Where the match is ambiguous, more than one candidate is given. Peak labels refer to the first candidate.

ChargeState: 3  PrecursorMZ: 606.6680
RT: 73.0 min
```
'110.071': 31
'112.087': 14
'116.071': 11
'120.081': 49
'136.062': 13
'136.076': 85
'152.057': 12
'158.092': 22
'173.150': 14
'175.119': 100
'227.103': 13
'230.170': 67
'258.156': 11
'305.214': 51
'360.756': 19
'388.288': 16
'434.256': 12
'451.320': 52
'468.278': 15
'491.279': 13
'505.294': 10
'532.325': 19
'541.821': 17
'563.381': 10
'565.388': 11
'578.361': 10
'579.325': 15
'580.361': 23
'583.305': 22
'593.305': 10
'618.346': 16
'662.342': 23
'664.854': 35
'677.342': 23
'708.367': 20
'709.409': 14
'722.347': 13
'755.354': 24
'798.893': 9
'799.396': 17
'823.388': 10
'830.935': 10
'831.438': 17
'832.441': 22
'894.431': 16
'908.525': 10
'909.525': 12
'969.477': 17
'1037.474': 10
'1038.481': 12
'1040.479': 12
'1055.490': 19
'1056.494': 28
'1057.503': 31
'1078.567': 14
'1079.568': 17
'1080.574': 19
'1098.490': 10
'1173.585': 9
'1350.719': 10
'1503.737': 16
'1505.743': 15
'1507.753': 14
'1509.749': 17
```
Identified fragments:
m/z 112.087: R-17 immonium
m/z 136.076: Y immonium
m/z 158.092: y1-17
m/z 175.119: y1
m/z 305.214: cleaved tag
m/z 360.756: y3^2
m/z 468.278: b1
m/z 532.325: y6^2
m/z 583.305: b2
m/z 618.346: y8^2
m/z 755.354: b4
m/z 1098.490: b7
m/z 1350.719: y9
Proposed peptide: (+304.21)-YN(+0.98)GDVEDIK(+304.21)R (0.98)
Theoretical neutral mass: 1816.9816 Da; Precursor error: +0.3 ppm; Bonds covered: 5 of 9; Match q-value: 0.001; Organism: Homo sapiens; Observed mass: 1816.982 Da

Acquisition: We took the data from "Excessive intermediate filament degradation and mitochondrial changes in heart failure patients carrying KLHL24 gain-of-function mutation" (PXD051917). Organism(s): Homo sapiens. The peptides come from proteins digested with trypsin. MS instrument: Orbitrap Exploris 480 | fragmentation: HCD.